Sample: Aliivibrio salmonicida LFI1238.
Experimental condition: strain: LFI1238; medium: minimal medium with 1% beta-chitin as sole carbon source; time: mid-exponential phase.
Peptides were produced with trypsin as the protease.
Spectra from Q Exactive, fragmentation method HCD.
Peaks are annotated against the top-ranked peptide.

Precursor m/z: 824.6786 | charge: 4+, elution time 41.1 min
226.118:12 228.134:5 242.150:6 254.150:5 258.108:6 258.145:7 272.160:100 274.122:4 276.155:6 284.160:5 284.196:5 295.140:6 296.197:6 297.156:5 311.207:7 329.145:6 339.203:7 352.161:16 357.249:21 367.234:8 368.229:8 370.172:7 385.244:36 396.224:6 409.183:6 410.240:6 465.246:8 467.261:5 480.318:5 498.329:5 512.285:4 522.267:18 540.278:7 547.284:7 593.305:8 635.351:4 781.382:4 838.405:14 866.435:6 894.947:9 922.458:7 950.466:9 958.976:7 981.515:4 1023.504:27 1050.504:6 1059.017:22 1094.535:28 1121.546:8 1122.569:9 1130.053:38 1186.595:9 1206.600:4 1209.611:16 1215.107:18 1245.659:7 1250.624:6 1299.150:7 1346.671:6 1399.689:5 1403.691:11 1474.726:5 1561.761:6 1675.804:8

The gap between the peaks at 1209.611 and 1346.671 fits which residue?
The gap comes to 137.060. The residue that fits is histidine (H), residue mass 137.059.

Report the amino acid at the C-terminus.
Lysine, written K.

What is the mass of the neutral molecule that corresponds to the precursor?
3294.685 Da. Working: subtract the proton mass 1.00728 from the m/z, then multiply by 4.

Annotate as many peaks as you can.
  276.155 y2 +EK
  547.284 y4 +RD
  922.458 y7 +VFE
  1023.504 y8 +T
  1122.569 y9 +V
  1209.611 y10 +S
  1346.671 y11 +H
  1403.691 y12 +G
  1474.726 y13 +A
  1561.761 y14 +S
  781.382 y14++
  1675.804 y15 +N
  838.405 y15++
  894.947 y16++ +I
  958.976 y17++ +Q
  1059.017 y19++ +AE
  1094.535 y20++ +A
  1130.053 y21++ +A
  1186.595 y22++ +L
  1215.107 y23++ +G
  1250.624 y24++ +A
  1299.150 y25++ +P
  866.435 y25+++
  1399.689 y28++ +GSG
  272.160 b3 +TVA
  385.244 b4 +I
  498.329 b5 +I
  258.145 y2-H2O
  950.466 y17-NH3++
  1050.504 y19-NH3++
  1121.546 y21-NH3++
  1206.600 y23-NH3++
  254.150 b3-H2O
  367.234 b4-H2O
  480.318 b5-H2O
  357.249 a4
  226.118 int GPA
  228.134 int IN
  242.150 int QI
  258.108 int EQ
  284.196 int VAI
  329.145 int AEQ
  339.203 int PAGL
  410.240 int PAGLA

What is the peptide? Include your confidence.
TVAIIGSGPAGLAAAEQINSAGHSVTVFERDEK
Confidence: confident, 99%